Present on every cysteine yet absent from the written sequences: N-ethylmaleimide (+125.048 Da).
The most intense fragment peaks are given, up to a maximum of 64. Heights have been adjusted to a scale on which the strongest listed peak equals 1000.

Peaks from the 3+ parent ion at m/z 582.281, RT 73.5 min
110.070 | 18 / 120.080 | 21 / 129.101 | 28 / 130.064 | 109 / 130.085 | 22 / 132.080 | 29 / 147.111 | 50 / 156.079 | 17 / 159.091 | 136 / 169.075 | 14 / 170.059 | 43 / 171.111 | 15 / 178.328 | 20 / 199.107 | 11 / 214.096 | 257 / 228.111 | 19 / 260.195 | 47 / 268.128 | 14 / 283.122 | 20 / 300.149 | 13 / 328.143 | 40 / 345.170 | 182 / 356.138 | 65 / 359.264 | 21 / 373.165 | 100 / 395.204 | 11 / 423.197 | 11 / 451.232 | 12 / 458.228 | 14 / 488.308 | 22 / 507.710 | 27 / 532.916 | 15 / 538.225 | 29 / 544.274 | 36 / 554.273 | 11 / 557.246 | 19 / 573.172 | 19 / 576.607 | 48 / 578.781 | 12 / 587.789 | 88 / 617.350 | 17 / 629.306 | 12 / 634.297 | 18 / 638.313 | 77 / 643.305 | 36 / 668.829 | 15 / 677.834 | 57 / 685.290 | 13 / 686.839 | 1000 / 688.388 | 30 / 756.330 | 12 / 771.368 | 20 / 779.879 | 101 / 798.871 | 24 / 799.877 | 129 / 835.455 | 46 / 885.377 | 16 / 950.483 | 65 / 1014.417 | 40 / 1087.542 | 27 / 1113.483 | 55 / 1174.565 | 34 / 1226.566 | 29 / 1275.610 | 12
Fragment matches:
* 110.070 = imm(H)
* 120.080 = imm(F)
* 129.101 = y(1)-H2O
* 130.085 = y(1)-NH3
* 147.111 = y(1)
* 159.091 = imm(W)
* 171.111 = internal PT-CO
* 199.107 = internal PT
* 260.195 = y(2)
* 345.170 = a(2)
* 359.264 = y(3)
* 373.165 = b(2)
* 423.197 = internal PTSH
* 458.228 = y(12)+++
* 488.308 = y(4)
* 538.225 = internal PTSHD
* 544.274 = y(9)++
* 576.607 = precursor-NH3+++
* 578.781 = y(10)-H2O++
* 587.789 = y(10)++
* 617.350 = y(5)
* 629.306 = y(11)-H2O++
* 638.313 = y(11)++
* 677.834 = y(12)-H2O++
* 685.290 = internal PTSHDF
* 686.839 = y(12)++
* 688.388 = y(6)
* 771.368 = y(13)-NH3++
* 779.879 = y(13)++
* 835.455 = y(7)
* 950.483 = y(8)
* 1087.542 = y(9)
* 1174.565 = y(10)
* 1275.610 = y(11)
Candidates, best first:
- WWPTSHDFAEEVLK (confident)
Mods: none
Precursor neutral mass: 1743.821 Da

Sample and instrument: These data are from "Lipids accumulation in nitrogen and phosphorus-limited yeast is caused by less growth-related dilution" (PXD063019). The study covers Yarrowia lipolytica and Rhodotorula toruloides. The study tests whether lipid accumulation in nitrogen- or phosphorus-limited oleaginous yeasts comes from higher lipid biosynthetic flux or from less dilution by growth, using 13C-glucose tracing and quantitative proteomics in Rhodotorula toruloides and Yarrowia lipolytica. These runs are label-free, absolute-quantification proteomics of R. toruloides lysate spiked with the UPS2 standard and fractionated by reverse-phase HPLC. Recorded for this sample: strain: IFO0880; material: cells; method: label-free data-dependent acquisition, Orbitrap Fusion Lumos. Proteins were digested with trypsin. The fragments were produced by HCD.